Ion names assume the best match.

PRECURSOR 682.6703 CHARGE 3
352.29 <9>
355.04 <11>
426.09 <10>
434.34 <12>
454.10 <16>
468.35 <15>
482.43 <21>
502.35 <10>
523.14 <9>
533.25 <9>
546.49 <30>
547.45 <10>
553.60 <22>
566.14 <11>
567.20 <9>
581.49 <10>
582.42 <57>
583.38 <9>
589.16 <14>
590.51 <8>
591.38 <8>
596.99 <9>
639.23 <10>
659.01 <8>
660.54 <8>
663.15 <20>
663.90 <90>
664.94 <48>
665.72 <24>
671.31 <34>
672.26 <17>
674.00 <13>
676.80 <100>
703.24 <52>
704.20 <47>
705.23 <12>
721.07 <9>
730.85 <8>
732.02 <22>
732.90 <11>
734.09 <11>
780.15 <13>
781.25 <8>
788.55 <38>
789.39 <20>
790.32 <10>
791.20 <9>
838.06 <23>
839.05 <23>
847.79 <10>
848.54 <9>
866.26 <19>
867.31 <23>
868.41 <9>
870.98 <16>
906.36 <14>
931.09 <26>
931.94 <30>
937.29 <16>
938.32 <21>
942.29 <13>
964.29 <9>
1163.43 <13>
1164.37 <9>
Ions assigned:
ion	m/z
y5	589.16
y6	703.24
y7	866.26
y8	937.29
y9++	533.25
y12++	732.02
y13++	788.55
y14++	838.06
y15++	931.09
b10++	590.51
b3-NH3	355.04
b4-NH3	454.10
b5-H2O	566.14
y11++ or b11-H2O++	663.15
parent-H2O+++	676.80
Proposed peptides:
1) QGWVLHPYQAYNNWAAK [99%]
Modified residues: none
Cleavages seen: 9 of 16
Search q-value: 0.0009
Neutral mass: 2044.989 Da
Residues whose order the peaks leave open: Q1-G2, H6-Y8, N13-K17

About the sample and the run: Peptides were generated by digestion with trypsin. Fragmentation | CID. Fragment tolerance: 0.5 m/z.